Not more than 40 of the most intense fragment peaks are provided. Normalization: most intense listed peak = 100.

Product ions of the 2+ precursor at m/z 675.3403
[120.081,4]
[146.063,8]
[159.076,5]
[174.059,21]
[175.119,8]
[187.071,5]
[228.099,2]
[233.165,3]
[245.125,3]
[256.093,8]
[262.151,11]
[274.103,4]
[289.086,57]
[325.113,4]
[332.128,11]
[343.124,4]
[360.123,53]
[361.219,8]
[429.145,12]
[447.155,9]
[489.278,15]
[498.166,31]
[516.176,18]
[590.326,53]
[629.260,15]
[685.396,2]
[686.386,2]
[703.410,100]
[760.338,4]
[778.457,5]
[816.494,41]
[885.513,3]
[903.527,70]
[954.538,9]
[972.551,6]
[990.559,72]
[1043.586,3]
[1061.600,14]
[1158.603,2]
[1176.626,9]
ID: (ac)-MDASSIITQVSR
Posterior probability: 0.99
Modifications: acetylation on the N-terminus
Elemental formula: C55H96N16O21S
Monoisotopic mass: 1348.6657 Da
Share of listed intensity explained: 91%
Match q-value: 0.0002
Measured neutral mass: 1348.666 Da
Labelled peaks:
* 146.063 = a(1)+
* 159.076 = internal AS
* 174.059 = b(1)+
* 175.119 = y(1)+
* 187.071 = internal DA
* 245.125 = y(2)-NH3+
* 256.093 = internal DAS-H2O
* 262.151 = y(2)+
* 274.103 = internal DAS
* 289.086 = b(2)+
* 332.128 = a(3)+
* 360.123 = b(3)+
* 361.219 = y(3)+
* 429.145 = b(4)-H2O+
* 447.155 = b(4)+
* 489.278 = y(4)+
* 516.176 = b(5)-H2O+
* 590.326 = y(5)+
* 629.260 = b(6)-H2O+
* 685.396 = y(6)-H2O+
* 686.386 = y(6)-NH3+
* 703.410 = y(6)+
* 816.494 = y(7)+
* 885.513 = y(8)-H2O+
* 903.527 = y(8)+
* 972.551 = y(9)-H2O+
* 990.559 = y(9)+
* 1043.586 = y(10)-H2O+
* 1061.600 = y(10)+
* 1158.603 = y(11)-H2O+
* 1176.626 = y(11)+

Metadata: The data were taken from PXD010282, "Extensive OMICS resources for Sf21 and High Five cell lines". Species in the dataset: Spodoptera frugiperda and Trichoplusia ni. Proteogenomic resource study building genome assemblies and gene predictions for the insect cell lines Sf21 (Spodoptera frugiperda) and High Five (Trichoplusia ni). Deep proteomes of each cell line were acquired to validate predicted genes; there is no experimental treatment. Sample conditions: strain: High Five; material: cells; extract: tryptic peptides, high pH reversed-phase prefractionated; method: MaxQuant Andromeda peak list, HCD FTMS. Proteolysis was carried out with trypsin. The peak lists were processed by MaxQuant, which moves fragments of known charge to their 1+ m/z.